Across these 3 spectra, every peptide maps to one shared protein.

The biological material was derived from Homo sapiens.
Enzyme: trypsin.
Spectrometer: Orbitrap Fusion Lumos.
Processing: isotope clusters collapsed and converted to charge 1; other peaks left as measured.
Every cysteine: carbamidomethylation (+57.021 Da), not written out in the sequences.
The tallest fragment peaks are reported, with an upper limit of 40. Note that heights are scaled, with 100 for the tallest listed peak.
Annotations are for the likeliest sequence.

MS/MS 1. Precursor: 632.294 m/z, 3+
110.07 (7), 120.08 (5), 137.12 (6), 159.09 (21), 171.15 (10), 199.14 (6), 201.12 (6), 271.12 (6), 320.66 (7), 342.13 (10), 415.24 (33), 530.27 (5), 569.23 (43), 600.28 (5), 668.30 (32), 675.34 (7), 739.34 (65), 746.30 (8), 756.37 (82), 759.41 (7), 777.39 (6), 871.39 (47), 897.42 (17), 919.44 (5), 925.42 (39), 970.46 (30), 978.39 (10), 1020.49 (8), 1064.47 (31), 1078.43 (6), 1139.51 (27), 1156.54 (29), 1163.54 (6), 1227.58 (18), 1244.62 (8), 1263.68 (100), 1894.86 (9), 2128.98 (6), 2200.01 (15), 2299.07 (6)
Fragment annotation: y3 +PYK(+8) at 415.24, y4 +D at 530.27, y6 +PE at 756.37, y7 +D at 871.39, y8 +V at 970.46, y9 +W at 1156.54, y10 +A at 1227.58, b4 at 569.23, b5 +V at 668.30, b6 +A at 739.34, b7 +W at 925.42, b9 +VD at 1139.51, y1-H2O at 137.12, b6-CH4SO at 675.34, a7 at 897.42, p at 1894.86, internal-DPE at 342.13, imm(H) at 110.07, imm(F) at 120.08, imm(W) at 159.09
Putative peptide: HM(ox)FHVAWVDPEDPYK(+8), probability 95%

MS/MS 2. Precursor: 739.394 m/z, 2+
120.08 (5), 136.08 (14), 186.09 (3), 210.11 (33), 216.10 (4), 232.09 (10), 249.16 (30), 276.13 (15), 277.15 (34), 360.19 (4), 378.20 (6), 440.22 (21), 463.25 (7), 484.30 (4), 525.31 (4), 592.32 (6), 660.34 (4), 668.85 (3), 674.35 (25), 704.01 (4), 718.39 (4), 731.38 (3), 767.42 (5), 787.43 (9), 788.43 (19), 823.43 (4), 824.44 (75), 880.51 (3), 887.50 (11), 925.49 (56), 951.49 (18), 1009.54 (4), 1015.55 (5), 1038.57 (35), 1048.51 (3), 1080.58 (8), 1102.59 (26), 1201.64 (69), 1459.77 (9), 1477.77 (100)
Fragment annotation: y3 +YK(+8)R(+10) at 484.30, y6 +PQD at 824.44, y7 +T at 925.49, y7^2 at 463.25, y8 +L at 1038.57, y9 +Y at 1201.64, b2 +YL at 277.15, b3 +Y at 440.22, y9-H2O^2 at 592.32, a2 at 249.16, internal-YLT-H2O at 360.19, internal-YLT at 378.20, imm(Y) at 136.08
Putative peptide: YLYLTPQDYK(+8)R(+10), probability 99%

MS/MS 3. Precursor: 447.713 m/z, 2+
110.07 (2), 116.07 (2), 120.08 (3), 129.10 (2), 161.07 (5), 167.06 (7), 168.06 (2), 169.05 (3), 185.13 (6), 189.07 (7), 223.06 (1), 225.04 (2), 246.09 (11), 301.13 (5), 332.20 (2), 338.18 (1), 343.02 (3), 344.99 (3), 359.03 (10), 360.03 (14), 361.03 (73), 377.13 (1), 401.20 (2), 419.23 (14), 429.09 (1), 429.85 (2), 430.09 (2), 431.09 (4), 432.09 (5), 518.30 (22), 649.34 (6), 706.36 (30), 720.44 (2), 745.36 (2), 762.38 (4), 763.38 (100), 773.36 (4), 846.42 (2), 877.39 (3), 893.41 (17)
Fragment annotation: y1 +R(+10) at 185.13, y2 +F at 332.20, y3 +S at 419.23, y4 +V at 518.30, y5 +M at 649.34, y6 +G at 706.36, y7 +G at 763.38, b2 +MG at 189.07, b3 +G at 246.09, b4 +M at 377.13, y7-H2O at 745.36, a2 at 161.07, imm(F) at 120.08
Putative peptide: MGGMVSFR(+10), probability 99%

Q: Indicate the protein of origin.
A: Acetyl-CoA carboxylase 1 (ACACA, Q13085).